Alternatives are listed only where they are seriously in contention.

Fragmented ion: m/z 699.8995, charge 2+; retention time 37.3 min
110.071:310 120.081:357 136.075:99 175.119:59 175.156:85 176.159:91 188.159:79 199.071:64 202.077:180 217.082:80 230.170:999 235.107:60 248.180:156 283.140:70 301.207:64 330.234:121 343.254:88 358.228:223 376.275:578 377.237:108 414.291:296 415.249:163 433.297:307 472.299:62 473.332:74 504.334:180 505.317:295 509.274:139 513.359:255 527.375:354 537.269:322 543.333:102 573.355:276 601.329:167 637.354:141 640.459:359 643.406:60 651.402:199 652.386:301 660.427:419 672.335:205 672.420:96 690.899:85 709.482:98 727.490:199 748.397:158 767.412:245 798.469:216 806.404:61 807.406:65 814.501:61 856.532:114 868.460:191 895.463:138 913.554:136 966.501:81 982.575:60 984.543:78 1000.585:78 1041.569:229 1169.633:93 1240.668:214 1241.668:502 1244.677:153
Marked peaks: imm. F at 120.081 | whole tag at 230.170 | a1 at 330.234 | b1 at 358.228 | y1 at 376.275 | b2 at 415.249 | y2 at 433.297 | y3 at 504.334 | b3 at 601.329 | y4 at 651.402 | precursor-H2O++ at 690.899 | b4 at 748.397 | y5 at 798.469 | b5 at 895.463 | b6 at 966.501 | y6 at 984.543 | y7 at 1041.569
Ranking:
1. (tmt)-QGWFFAGK(tmt) (prob. 99%)
Mods: a TMT 6/10/11-plex tag on the N-terminus and a TMT 6/10/11-plex tag on K8; Calculated mass: 1397.7862 Da; Precursor error: -1.2 ppm; Bonds covered: 7 of 7; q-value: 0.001; Observed mass: 1397.784 Da; Order taken from the database: none

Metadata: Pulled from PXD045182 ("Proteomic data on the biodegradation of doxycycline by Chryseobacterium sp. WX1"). The specimen is from Chryseobacterium sp. P567. Experimental condition: strain: WX1; material: cells; time: 24 h; medium: doxycycline degradation medium. Protease used: trypsin. Data were collected with HCD fragmentation on Orbitrap Exploris 480.